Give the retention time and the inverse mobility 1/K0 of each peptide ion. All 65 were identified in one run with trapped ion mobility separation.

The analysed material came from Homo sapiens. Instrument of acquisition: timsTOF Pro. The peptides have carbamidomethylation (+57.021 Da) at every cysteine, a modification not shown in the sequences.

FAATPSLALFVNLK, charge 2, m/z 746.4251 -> 1/K0 1.057, RT 91.0 min
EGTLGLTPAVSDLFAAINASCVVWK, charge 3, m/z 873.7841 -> 1/K0 1.065, RT 110.0 min
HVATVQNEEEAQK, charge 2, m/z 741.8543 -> 1/K0 0.998, RT 15.0 min
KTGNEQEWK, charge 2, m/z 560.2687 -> 1/K0 0.866, RT 0.7 min
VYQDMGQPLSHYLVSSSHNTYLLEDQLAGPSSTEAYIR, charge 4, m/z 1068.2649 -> 1/K0 1.191, RT 83.3 min
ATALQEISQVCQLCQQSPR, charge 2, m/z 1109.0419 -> 1/K0 1.225, RT 66.5 min
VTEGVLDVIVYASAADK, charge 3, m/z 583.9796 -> 1/K0 0.899, RT 86.1 min
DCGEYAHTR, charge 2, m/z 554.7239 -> 1/K0 0.876, RT 7.9 min
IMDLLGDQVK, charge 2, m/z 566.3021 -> 1/K0 0.908, RT 59.1 min
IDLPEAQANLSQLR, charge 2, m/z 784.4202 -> 1/K0 1.069, RT 64.6 min
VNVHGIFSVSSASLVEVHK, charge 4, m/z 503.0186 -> 1/K0 0.852, RT 60.8 min
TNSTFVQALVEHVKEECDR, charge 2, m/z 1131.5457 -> 1/K0 1.275, RT 66.3 min
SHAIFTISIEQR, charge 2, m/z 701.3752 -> 1/K0 1.002, RT 54.2 min
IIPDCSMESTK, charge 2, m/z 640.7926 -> 1/K0 0.932, RT 34.5 min
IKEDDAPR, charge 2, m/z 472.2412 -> 1/K0 0.840, RT 6.5 min
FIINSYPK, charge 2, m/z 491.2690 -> 1/K0 0.854, RT 46.9 min
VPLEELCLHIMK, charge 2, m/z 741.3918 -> 1/K0 1.047, RT 66.0 min
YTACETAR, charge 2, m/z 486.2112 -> 1/K0 0.839, RT 12.9 min
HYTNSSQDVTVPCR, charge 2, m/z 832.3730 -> 1/K0 1.037, RT 26.2 min
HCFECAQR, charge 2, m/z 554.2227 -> 1/K0 0.877, RT 11.0 min
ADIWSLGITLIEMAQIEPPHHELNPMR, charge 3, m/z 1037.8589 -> 1/K0 1.156, RT 107.7 min
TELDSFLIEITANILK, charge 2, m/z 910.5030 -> 1/K0 1.229, RT 113.4 min
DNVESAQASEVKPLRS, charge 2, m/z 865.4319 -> 1/K0 1.127, RT 33.1 min
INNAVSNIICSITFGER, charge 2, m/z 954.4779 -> 1/K0 1.159, RT 90.9 min
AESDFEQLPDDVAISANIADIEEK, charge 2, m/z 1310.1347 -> 1/K0 1.334, RT 87.9 min
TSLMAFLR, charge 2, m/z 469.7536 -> 1/K0 0.839, RT 68.7 min
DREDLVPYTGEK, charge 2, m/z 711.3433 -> 1/K0 0.994, RT 38.3 min
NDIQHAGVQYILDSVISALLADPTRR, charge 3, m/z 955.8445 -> 1/K0 1.174, RT 110.3 min
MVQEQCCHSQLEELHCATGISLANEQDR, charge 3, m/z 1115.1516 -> 1/K0 1.100, RT 52.0 min
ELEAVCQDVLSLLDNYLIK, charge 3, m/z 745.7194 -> 1/K0 0.977, RT 111.1 min
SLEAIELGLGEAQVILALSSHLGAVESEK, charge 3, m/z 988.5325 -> 1/K0 1.204, RT 110.9 min
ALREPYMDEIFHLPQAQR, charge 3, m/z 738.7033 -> 1/K0 0.970, RT 68.2 min
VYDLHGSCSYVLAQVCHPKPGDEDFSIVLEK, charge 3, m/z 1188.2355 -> 1/K0 1.197, RT 72.4 min
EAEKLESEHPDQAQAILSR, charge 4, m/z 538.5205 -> 1/K0 0.865, RT 38.7 min
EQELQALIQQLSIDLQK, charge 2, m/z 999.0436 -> 1/K0 1.192, RT 105.9 min
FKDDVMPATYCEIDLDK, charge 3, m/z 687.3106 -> 1/K0 0.867, RT 61.6 min
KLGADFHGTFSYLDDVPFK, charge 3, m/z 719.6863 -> 1/K0 0.954, RT 74.8 min
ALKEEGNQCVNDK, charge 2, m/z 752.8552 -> 1/K0 1.009, RT 14.9 min
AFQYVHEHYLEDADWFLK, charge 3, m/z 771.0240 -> 1/K0 0.961, RT 74.6 min
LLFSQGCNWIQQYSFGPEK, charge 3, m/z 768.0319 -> 1/K0 0.954, RT 87.8 min
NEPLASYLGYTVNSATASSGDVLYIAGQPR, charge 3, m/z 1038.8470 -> 1/K0 1.229, RT 94.6 min
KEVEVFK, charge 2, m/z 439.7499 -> 1/K0 0.827, RT 19.2 min
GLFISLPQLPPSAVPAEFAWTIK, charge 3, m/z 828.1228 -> 1/K0 0.982, RT 107.9 min
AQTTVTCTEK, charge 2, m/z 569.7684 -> 1/K0 0.866, RT 11.9 min
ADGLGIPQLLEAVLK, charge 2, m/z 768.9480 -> 1/K0 1.048, RT 107.5 min
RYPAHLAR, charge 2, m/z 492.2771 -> 1/K0 0.850, RT 6.6 min
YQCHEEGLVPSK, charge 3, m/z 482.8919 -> 1/K0 0.843, RT 26.4 min
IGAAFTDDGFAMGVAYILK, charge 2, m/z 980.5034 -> 1/K0 1.182, RT 100.4 min
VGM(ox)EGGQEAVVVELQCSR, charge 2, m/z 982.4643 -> 1/K0 1.140, RT 51.3 min
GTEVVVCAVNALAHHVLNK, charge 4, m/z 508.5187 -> 1/K0 0.785, RT 80.3 min
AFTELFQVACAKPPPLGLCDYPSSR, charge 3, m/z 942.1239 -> 1/K0 1.030, RT 86.1 min
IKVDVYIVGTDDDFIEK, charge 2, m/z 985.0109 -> 1/K0 1.197, RT 72.7 min
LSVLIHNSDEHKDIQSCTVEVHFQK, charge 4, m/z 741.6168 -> 1/K0 0.967, RT 46.8 min
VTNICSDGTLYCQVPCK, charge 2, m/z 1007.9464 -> 1/K0 1.159, RT 49.5 min
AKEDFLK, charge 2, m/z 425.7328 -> 1/K0 0.797, RT 19.3 min
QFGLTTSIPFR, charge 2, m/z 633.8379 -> 1/K0 0.943, RT 70.9 min
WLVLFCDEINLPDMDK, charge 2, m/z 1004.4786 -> 1/K0 1.189, RT 102.2 min
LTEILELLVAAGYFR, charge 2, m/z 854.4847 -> 1/K0 1.097, RT 109.2 min
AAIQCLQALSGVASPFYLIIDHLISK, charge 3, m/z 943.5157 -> 1/K0 1.040, RT 111.6 min
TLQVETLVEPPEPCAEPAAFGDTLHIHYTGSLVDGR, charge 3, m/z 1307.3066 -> 1/K0 1.198, RT 85.1 min
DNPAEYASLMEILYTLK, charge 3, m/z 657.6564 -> 1/K0 0.921, RT 107.8 min
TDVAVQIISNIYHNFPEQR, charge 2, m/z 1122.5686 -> 1/K0 1.329, RT 91.4 min
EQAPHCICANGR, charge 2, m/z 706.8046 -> 1/K0 0.975, RT 18.5 min
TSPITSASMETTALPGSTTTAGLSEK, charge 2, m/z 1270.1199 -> 1/K0 1.312, RT 62.7 min
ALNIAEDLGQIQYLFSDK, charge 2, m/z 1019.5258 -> 1/K0 1.204, RT 102.7 min